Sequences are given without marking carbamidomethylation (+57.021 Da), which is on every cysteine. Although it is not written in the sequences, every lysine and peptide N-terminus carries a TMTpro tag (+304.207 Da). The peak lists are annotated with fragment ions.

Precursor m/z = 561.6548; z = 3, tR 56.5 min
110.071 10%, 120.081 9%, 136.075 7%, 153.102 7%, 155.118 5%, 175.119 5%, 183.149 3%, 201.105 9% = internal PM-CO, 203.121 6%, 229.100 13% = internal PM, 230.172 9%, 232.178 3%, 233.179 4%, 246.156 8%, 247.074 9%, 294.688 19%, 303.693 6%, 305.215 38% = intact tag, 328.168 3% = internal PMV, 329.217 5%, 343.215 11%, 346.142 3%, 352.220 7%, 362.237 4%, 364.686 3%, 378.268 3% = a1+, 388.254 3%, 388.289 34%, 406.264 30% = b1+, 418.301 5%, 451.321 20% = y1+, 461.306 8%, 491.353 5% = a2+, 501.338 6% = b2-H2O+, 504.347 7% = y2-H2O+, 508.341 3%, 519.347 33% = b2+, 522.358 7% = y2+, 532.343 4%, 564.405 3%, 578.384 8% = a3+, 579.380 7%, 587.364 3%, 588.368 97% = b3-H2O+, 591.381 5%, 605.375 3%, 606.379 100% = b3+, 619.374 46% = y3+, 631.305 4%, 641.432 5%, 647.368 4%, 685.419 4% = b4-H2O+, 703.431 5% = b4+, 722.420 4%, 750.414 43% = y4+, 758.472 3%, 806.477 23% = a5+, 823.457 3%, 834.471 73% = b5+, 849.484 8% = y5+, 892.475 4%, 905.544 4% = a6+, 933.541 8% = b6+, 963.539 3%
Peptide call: TISPMVMD(-18.01)AK (prob. 0.90)
Cleavages seen: 9 of 9
Protein: Vinculin (VCL, P18206)
Observed mass: 1681.943 Da

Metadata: The sample was sourced from Homo sapiens. Sample details: material: cells. Proteolytic enzyme: trypsin. Ions fragmented via HCD.